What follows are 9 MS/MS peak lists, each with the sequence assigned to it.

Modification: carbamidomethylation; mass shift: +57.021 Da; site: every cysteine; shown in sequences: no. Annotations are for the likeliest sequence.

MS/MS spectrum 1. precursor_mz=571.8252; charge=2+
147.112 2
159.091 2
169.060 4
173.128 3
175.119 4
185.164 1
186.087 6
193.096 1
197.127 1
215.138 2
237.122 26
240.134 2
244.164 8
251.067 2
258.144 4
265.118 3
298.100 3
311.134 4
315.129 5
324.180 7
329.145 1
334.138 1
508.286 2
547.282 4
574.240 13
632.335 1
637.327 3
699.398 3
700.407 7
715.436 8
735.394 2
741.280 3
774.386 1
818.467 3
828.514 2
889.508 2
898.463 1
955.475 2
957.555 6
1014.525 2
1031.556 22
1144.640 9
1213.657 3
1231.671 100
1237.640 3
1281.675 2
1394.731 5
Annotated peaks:
147.112: y1 +K
244.164: y2 +P
715.436: y7
828.514: y8 +I
957.555: y9 +E
186.087: b2 +GQ
315.129: b3 +E
169.060: b2-NH3
298.100: b3-NH3
Interpretation: GQEIVSSVVPK (high)
Explained intensity: 15% | Bonds covered: 5 of 10

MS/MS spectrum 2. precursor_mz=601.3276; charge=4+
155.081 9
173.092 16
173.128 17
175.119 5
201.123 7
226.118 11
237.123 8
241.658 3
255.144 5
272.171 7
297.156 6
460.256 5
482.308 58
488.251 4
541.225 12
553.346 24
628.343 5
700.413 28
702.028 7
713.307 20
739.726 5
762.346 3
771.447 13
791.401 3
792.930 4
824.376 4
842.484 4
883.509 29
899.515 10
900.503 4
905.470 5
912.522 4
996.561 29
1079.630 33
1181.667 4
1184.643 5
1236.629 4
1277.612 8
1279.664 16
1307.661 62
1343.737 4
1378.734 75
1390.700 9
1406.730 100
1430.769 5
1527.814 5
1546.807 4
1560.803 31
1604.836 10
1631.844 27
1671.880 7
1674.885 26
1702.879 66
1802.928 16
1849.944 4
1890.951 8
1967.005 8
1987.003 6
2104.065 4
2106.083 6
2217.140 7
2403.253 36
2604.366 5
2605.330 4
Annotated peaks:
175.119: y1 +R
272.171: y2 +P
482.308: y4 +PI
241.658: y4(2+)
553.346: y5 +A
700.413: y6 +F
771.447: y7 +A
842.484: y8 +A
899.515: y9 +G
996.561: y10 +P
1236.629: b12
1307.661: b13 +A
1406.730: b14 +V
1560.803: b16 +PG
1631.844: b17 +A
1702.879: b18 +A
1849.944: b19 +F
255.144: y2-NH3
1279.664: a13
1378.734: a14
1674.885: a18
155.081: internal PG
226.118: internal PQ
297.156: internal QPA
Interpretation: MRSPQPARPGSAAVPGAAFAPIPR (high)
Explained intensity: 64% | Bonds covered: 11 of 23

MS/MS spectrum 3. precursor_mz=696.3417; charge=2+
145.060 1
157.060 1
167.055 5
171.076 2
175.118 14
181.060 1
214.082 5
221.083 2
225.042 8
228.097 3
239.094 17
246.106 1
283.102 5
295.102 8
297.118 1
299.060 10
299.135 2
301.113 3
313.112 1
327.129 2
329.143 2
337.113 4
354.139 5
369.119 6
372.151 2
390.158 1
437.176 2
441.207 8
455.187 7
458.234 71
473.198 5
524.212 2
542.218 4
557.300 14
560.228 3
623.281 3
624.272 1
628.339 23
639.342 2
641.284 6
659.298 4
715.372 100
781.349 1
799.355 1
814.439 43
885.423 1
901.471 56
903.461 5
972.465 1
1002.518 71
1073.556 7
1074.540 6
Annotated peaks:
175.118: y1 +R
458.234: y4 +PAD
557.300: y5 +V
628.339: y6 +A
715.372: y7 +S
814.439: y8 +V
901.471: y9 +S
1002.518: y10 +T
1073.556: y11 +A
145.060: b2 +GS
390.158: b5 +SSA
441.207: y4-NH3
214.082: b3-H2O
301.113: b4-H2O
372.151: b5-H2O
473.198: b6-H2O
560.228: b7-H2O
659.298: b8-H2O
228.097: internal SSA-H2O
246.106: internal SSA
Interpretation: GSSSATSVSAVPADR (very high)
Explained intensity: 77% | Bonds covered: 10 of 14

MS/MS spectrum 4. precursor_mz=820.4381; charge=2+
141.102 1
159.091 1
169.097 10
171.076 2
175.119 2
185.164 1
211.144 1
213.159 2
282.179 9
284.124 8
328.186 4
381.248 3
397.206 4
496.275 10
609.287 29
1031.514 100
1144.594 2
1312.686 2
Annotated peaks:
175.119: y1 +R
1031.514: y9
1144.594: y10 +I
1312.686: y12 +PA
213.159: b2 +VL
328.186: b3 +D
496.275: b5 +PA
185.164: a2
141.102: internal PA-CO
169.097: internal PA
211.144: internal IP
282.179: internal PAI
284.124: internal DPA
397.206: internal LDPA
Interpretation: VLDPAIPIPDPYSSR (high)
Explained intensity: 82% | Bonds covered: 5 of 14

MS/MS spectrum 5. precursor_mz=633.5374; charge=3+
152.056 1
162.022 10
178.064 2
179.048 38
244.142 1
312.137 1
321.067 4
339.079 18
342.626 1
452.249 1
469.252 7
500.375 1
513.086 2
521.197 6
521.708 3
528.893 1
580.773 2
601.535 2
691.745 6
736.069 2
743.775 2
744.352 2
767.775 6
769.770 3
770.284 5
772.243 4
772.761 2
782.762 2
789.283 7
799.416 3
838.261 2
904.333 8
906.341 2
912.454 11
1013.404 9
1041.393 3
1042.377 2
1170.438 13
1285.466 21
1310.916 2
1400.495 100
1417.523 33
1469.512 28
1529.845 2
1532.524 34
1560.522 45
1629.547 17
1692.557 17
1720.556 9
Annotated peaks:
179.048: y1 +C
339.079: y2 +C
244.142: b2 +SR
469.252: b5 +GPA
904.333: b8 +CCD
1041.393: b9 +H
521.197: b9(2+)
1170.438: b10 +E
1285.466: b11 +D
1400.495: b12 +D
1560.522: b13 +C
1720.556: b14 +C
321.067: y2-H2O
691.745: b12-H2O(2+)
1013.404: a9
1532.524: a13
1692.557: a14
Interpretation: SRGPACCDHEDDCCC (very high)
Explained intensity: 67% | Bonds covered: 9 of 14

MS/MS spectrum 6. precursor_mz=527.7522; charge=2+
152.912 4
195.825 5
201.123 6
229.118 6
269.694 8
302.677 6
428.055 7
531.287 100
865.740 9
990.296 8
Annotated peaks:
531.287: y5
201.123: b2 +VT
Interpretation: VTYCVADAR (high)
Explained intensity: 67% | Bonds covered: 2 of 8

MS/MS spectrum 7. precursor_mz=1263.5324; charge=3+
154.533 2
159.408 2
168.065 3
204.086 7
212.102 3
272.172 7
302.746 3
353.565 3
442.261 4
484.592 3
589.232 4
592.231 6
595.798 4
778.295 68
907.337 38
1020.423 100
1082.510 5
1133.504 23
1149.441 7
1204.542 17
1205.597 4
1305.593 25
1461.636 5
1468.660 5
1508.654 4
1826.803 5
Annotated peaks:
272.172: y2 +PR
592.231: y4 +CC
778.295: y6 +GE
907.337: y7 +E
1020.423: y8 +L
1133.504: y9 +I
1204.542: y10 +A
1305.593: y11 +T
1468.660: y12 +Y
589.232: b5
1149.441: b9
212.102: internal PN
Interpretation: CLEGEVDCWPLTCPNLSCEYTAILEGECCPR (high)
Explained intensity: 85% | Bonds covered: 11 of 30

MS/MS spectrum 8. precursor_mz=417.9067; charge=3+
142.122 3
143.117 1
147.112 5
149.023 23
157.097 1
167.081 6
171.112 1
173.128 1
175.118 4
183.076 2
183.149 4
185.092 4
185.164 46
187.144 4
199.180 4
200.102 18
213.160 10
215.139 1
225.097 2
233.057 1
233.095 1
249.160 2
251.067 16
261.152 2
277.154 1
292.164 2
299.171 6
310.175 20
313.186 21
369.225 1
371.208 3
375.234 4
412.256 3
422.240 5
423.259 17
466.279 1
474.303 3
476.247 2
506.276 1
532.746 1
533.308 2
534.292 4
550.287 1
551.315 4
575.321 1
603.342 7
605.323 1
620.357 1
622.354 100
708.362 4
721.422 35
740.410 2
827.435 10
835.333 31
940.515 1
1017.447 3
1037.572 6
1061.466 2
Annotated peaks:
175.118: y1 +R
375.234: y3 +IS
474.303: y4 +V
603.342: y5 +E
827.435: y7 +SH
940.515: y8 +L
1037.572: y9 +P
215.139: b2 +LT
187.144: a2
Interpretation: LTPLSHEVISR (high)
Explained intensity: 8% | Bonds covered: 7 of 10

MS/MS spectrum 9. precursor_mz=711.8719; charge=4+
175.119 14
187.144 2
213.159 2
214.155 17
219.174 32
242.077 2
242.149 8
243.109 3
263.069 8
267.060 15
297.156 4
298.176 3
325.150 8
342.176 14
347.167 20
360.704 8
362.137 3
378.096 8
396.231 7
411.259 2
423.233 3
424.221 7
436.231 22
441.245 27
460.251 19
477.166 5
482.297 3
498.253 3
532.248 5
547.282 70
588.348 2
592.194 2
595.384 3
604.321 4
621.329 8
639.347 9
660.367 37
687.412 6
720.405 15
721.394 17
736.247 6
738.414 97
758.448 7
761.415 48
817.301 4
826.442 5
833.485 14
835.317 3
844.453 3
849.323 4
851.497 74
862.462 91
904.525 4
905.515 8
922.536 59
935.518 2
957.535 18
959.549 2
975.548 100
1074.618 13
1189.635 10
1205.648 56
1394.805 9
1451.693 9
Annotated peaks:
175.119: y1 +R
347.167: y3 +GD
460.251: y4 +L
547.282: y5 +S
660.367: y6 +L
761.415: y7 +T
862.462: y8 +T
975.548: y9 +L
1074.618: y10 +V
1189.635: y11 +D
1451.693: y13 +DM[Oxidation]
243.109: b2 +QN
342.176: b3 +V
441.245: b4 +V
639.347: b6 +PT
738.414: b7 +V
851.497: b8 +L
922.536: b9 +A
844.453: y8-H2O
957.535: y9-H2O
325.150: b3-NH3
423.233: b4-H2O
424.221: b4-NH3
621.329: b6-H2O
720.405: b7-H2O
721.394: b7-NH3
833.485: b8-H2O
904.525: b9-H2O
905.515: b9-NH3
213.159: internal VL
242.149: internal ALG
263.069: internal DM[Oxidation]
298.176: internal VPT
362.137: internal VDM[Oxidation]
378.096: internal DM[Oxidation]D
411.259: internal PTVL
477.166: internal DVDM[Oxidation]
482.297: internal PTVLA
595.384: internal PTVLAL
Interpretation: QNVVPTVLALGSDVDM[Oxidation]DVLTTLSLGDR (very high)
Explained intensity: 79% | Bonds covered: 18 of 26

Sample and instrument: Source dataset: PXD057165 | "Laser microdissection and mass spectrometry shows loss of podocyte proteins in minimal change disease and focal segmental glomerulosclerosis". The biological material was derived from Homo sapiens. The peptides result from digestion with trypsin. Acquisition was done on Q Exactive.